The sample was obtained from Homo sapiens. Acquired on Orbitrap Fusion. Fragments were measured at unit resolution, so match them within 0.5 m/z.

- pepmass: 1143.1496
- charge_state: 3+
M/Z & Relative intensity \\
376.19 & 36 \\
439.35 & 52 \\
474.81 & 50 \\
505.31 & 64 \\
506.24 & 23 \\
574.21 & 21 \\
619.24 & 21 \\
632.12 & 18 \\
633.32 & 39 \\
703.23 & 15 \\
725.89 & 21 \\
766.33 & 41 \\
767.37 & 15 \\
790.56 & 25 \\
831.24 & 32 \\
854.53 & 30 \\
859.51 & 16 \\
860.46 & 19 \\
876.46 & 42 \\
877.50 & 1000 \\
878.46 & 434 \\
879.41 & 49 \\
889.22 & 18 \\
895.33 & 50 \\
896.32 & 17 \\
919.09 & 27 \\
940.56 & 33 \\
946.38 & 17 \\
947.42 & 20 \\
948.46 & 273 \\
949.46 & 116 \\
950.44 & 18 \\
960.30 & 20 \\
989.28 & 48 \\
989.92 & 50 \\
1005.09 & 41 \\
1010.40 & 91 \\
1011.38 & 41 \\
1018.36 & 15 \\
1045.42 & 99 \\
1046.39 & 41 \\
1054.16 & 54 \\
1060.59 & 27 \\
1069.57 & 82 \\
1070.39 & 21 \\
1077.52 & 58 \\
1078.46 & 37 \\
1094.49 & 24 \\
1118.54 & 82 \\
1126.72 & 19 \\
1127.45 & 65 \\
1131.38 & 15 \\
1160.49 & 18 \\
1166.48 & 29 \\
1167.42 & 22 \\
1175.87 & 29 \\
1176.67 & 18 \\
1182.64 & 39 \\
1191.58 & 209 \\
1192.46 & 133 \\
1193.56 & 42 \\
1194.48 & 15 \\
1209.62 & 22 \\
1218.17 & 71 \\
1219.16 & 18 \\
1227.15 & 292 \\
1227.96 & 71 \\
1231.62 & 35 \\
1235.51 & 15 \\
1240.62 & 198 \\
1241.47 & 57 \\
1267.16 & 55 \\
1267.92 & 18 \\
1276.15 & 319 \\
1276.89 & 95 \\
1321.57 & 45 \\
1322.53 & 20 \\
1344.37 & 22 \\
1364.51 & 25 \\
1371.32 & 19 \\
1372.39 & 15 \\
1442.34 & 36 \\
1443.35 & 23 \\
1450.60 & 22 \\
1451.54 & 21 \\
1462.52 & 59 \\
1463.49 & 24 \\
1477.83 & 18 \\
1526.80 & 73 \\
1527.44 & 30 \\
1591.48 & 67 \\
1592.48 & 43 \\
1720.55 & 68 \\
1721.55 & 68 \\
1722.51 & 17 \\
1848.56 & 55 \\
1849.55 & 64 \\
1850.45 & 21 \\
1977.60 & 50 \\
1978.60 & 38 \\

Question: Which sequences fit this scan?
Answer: {"[+229.1629]-EM[+15.9949]LM[+15.9949]EDVGS[+79.9663]EEEQEEEDEAPFQEK[+229.1629]": 0.99}

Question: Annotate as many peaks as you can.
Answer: y1 376.19 | y6++ 474.81 | y2 505.31 | b3 619.24 | y3 633.32 | y10++ 725.89 | b4 766.33 | b4 13C 767.37 | y12++ 854.53 | y5 877.50 | y5 13C 878.46 | b5 895.33 | b5 13C 896.32 | y13++ 919.09 | b14-H3PO4++ 940.56 | y6 948.46 | y6 13C 949.46 | b14++ 989.28 | b15-H3PO4++ 1005.09 | b6 1010.40 | b6 13C 1011.38 | y7-NH3 1060.59 | b16-H3PO4++ 1069.57 | y7 1077.52 | y7 13C 1078.46 | b16++ 1118.54 | b8 1166.48 | b8 13C 1167.42 | b17++ 1175.87 | b18-H3PO4++ 1191.58 | y18++ 1209.62 | y19-H3PO4++ 1218.17 | b19-H3PO4++ 1227.15 | b9-H3PO4 1235.51 | b18++ 1240.62 | b19++ 1276.15 | y9 1321.57 | b10-H3PO4 1364.51 | y10 1450.60 | y10 13C 1451.54 | b10 1462.52 | b10 13C 1463.49 | b11 1591.48 | b11 13C 1592.48 | b12 1720.55 | b12 13C 1721.55 | b13 1848.56 | b13 13C 1849.55 | b14 1977.60 | b14 13C 1978.60

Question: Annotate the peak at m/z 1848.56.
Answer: m/z 1848.56 represents b13, namely the first 13 residues (EMLMEDVGSEEEQ), charge 1+.

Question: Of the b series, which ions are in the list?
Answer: b3, b4, b5, b6, b8, b10, b11, b12, b13, b14, b16, b17, b18 and b19.

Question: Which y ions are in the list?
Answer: y1, y2, y3, y5, y6, y7, y9, y10, y12, y13 and y18.

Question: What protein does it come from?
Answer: Nuclear ubiquitous casein and cyclin-dependent kinase substrate 1 (NUCKS1, Q9H1E3), residues 105 to 128.